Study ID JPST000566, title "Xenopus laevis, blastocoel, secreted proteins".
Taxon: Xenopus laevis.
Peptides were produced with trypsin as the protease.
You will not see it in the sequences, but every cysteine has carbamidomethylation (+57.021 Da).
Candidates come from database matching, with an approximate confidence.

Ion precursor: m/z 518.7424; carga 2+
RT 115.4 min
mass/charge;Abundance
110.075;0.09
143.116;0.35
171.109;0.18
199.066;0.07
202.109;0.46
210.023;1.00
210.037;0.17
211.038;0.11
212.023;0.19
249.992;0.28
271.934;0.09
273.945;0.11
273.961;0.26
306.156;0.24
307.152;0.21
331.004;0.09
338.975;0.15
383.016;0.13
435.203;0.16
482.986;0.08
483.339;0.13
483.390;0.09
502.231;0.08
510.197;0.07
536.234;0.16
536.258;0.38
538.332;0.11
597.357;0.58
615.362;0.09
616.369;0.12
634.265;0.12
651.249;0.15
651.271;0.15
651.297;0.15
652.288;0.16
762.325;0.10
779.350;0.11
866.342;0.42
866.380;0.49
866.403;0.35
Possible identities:
  AVSQDTEMR 0.99
Modifications: none | Formula: C40H69N13O17S | Calculated monoisotopic mass: 1035.4655 Da | Intensity explained: 27% | Cleavages seen: 6 of 8 | Neutral mass: 1035.470 Da | Order not fixed by the main ion series: A1-V2, M8-R9
Peaks accounted for:
| m/z | ion |
|---|---|
| 143.116 | a2 |
| 171.109 | b2 |
| 306.156 | y2 |
| 435.203 | y3 |
| 536.258 | y4 |
| 634.265 | y5-17 |
| 651.271 | y5 |
| 762.325 | y6-17 |
| 779.350 | y6 |
| 866.380 | y7 |